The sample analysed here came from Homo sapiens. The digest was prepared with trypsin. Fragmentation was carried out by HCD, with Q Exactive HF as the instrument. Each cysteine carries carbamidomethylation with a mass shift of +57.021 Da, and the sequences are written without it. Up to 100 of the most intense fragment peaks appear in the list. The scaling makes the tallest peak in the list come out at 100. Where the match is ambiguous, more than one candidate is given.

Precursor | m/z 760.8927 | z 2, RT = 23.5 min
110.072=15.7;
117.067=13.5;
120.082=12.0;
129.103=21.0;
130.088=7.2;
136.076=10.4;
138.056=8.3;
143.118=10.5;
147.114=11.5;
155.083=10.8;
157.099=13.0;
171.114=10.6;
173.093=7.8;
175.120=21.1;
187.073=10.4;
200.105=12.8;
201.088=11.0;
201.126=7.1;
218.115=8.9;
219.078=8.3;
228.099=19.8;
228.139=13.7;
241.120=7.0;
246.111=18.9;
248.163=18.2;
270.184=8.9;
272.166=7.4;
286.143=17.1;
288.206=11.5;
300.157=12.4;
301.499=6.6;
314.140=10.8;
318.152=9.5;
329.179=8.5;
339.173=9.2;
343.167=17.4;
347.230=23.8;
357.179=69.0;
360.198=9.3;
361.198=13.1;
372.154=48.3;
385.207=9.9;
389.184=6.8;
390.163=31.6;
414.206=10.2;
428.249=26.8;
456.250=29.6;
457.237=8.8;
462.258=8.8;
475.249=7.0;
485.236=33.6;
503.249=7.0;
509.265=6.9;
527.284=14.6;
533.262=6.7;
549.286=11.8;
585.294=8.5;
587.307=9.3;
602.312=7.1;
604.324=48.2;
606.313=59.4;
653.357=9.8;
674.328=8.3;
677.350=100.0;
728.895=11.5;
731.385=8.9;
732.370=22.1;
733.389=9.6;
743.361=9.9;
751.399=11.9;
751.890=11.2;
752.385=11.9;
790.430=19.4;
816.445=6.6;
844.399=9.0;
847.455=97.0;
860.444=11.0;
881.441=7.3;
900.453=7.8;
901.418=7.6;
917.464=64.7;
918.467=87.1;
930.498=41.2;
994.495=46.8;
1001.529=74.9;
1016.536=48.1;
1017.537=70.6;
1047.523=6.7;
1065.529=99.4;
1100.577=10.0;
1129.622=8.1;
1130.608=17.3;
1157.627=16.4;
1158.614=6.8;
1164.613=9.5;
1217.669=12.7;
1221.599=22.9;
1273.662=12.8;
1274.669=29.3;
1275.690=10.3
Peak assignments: -
Putative peptide: not identified
Observed mass: 1519.771 Da